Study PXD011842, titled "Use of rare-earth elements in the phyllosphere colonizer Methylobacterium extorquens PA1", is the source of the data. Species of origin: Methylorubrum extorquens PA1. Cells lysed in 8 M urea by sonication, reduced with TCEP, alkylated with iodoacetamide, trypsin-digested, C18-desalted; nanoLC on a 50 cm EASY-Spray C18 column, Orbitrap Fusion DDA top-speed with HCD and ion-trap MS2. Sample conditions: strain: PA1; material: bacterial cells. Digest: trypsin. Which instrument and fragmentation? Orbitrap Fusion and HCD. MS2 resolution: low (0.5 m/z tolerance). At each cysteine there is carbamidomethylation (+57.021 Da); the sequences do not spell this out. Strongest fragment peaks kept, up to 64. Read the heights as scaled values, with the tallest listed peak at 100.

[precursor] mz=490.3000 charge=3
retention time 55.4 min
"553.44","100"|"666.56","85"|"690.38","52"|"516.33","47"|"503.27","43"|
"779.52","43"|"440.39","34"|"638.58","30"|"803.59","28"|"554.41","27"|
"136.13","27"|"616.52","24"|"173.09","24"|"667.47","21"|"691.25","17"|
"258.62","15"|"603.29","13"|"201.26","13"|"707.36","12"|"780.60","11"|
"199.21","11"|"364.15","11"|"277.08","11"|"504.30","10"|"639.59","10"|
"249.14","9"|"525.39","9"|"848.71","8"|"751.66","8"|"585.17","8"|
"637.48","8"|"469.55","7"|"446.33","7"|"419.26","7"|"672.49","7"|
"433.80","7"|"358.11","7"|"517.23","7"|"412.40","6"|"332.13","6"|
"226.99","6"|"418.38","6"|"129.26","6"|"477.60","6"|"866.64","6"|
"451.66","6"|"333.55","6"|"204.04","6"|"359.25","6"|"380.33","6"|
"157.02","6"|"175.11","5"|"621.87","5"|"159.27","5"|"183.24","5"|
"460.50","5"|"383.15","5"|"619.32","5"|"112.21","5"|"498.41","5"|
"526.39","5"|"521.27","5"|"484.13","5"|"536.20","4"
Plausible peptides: {"RGLILILSSPSGAGK": 0.99}
Molecular formula: C65H117N19O19
Calculated mass: 1467.8773 Da
Mass error: +0.6 ppm
Matched intensity: 57%
Cleavages seen: 7 of 14
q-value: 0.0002
Protein: Guanylate kinase (gmk, A0A1S1P5K1)
Protein positions: 15-29
Observed mass: 1467.878 Da
Fragment annotation: y5 = 419.26, y6 = 516.33, y6 2+ = 258.62, y7 = 603.29, y8 = 690.38, y9 = 803.59, b4 = 440.39, b5 = 553.44, b6 = 666.56, b7 = 779.52, b8 = 866.64, b8 2+ = 433.80, b9 2+ = 477.60, y6-H2O = 498.41, a4 = 412.40, a5 = 525.39, y6 isotope = 517.23, b5 isotope = 554.41, b6 isotope = 667.47, y8 isotope = 691.25, b7 isotope = 780.60